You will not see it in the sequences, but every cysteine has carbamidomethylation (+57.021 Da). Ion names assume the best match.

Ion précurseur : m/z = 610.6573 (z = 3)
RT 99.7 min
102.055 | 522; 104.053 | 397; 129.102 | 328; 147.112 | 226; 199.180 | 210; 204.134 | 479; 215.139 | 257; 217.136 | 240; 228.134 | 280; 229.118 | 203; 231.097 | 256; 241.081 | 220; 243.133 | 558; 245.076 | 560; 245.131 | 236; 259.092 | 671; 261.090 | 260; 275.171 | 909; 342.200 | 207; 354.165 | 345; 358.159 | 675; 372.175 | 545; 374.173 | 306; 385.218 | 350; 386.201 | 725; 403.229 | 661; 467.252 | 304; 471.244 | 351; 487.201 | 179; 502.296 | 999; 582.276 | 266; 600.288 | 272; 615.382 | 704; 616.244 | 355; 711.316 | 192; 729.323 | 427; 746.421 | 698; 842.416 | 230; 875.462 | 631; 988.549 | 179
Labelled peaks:
| m/z | ion |
|---|---|
| 147.112 | y1 |
| 204.134 | y2 |
| 275.171 | y3 |
| 403.229 | y4 |
| 502.296 | y5 |
| 615.382 | y6 |
| 746.421 | y7 |
| 875.462 | y8 |
| 988.549 | y9 |
| 259.092 | b2 |
| 372.175 | b3 |
| 600.288 | b5 |
| 729.323 | b6 |
| 842.416 | b7 |
| 129.102 | y1-H2O |
| 385.218 | y4-H2O |
| 386.201 | y4-NH3 |
| 241.081 | b2-H2O |
| 354.165 | b3-H2O |
| 467.252 | b4-H2O |
| 582.276 | b5-H2O |
| 711.316 | b6-H2O |
| 102.055 | a1 |
| 231.097 | a2 |
| 215.139 | int(EI-CO) |
| 217.136 | int(ML-CO) |
| 228.134 | int(VQ) |
| 229.118 | int(ID) |
| 243.133 | int(EI) |
| 245.076 | int(DE) |
| 245.131 | int(ML) |
| 261.090 | int(EM) |
| 342.200 | int(IID) |
| 358.159 | int(IDE) |
| 374.173 | int(LEM) |
| 471.244 | int(EIID) |
| 104.053 | imm M |
ID: EEIIDELLEMLVQAGK - very high
Modified residues: none
Elemental formula: C80H136N18O28S
Monoisotopic mass: 1828.9492 Da
Bond coverage: 13 of 15
Protein: PTS EIIA type-2 domain-containing protein (HMPREF9195_00897, A0AA87TFD1)
Position in protein: 22-37
Observed mass: 1828.950 Da
Order taken from the database: I4-D5

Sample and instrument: The sample: material: cell pellet. enzyme=trypsin. The peptides were measured on Q Exactive.